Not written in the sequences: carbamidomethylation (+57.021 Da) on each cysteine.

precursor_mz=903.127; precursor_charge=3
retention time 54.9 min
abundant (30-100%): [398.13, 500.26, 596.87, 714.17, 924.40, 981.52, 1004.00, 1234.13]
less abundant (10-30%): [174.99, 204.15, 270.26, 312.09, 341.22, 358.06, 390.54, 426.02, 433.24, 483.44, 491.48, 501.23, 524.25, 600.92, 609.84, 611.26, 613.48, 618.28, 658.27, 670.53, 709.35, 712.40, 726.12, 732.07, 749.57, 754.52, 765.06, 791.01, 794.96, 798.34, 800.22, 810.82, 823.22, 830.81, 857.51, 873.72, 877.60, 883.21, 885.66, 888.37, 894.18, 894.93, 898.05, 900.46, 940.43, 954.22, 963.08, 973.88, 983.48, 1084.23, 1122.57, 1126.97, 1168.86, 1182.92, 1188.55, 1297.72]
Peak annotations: 174.99 y1 +R, 500.26 y4 +PLD, 613.48 y5 +L, 712.40 y6 +V, 924.40 y8 +PD, 981.52 y9 +G, 270.26 b2 +RL, 398.13 b3 +Q, 798.34 b7, 983.48 b9 +AN, 1297.72 b12 +QAD, 714.17 b13++ +E, 749.57 b14++ +A, 800.22 b15++ +T, 501.23 y4 M+1
Plausible peptides: {"RLQPTTTANQADEATQGPDVLPLDR": 0.99}
Elemental formula: C113H187N35O42
Backbone bonds with an ion: 14 of 24
Residues whose order the peaks leave open: R1-L2, P4-T7, A8-N9, Q10-D12, P18-D19, P22-D24

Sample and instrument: Derived from Methylorubrum extorquens PA1. Conditions of this sample: strain: PA1; material: bacterial cells. Enzyme: trypsin. Spectra were acquired by HCD fragmentation; the instrument was Orbitrap Fusion. Fragment m/z values are accurate only to about 0.5.